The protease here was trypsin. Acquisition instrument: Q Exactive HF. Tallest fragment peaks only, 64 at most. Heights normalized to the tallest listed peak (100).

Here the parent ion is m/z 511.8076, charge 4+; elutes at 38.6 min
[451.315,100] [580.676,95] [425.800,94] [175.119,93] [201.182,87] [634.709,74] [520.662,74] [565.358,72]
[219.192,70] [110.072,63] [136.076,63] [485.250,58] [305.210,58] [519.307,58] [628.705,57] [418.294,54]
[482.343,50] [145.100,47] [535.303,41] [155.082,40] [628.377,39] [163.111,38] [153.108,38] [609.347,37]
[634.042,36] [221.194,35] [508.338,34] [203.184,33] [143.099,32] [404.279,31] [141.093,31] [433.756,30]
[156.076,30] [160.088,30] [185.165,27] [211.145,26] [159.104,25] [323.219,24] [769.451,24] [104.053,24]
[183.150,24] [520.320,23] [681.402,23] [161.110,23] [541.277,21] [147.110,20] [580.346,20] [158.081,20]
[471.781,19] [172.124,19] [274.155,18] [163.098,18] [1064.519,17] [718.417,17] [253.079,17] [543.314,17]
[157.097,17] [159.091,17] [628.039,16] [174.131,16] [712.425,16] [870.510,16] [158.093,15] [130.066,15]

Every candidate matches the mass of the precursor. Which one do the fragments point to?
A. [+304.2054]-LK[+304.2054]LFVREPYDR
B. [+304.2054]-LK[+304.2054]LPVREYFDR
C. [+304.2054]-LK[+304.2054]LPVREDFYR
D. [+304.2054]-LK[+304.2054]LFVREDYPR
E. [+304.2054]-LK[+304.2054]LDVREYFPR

C
Ion types: b and y; matched: 5 for A, 5 for B, 7 for C, 5 for D and 5 for E.

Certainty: fairly high, 95%
Assignments: immonium Y at 136.076 | y1-NH3 at 158.093 | y1 at 175.119 | whole tag at 305.210 | b1 at 418.294 | b2++ at 425.800 | b3++ at 482.343 | y3 at 485.250 | b8+++ at 520.662 | y8++ at 541.277 | y8-NH3 at 1064.519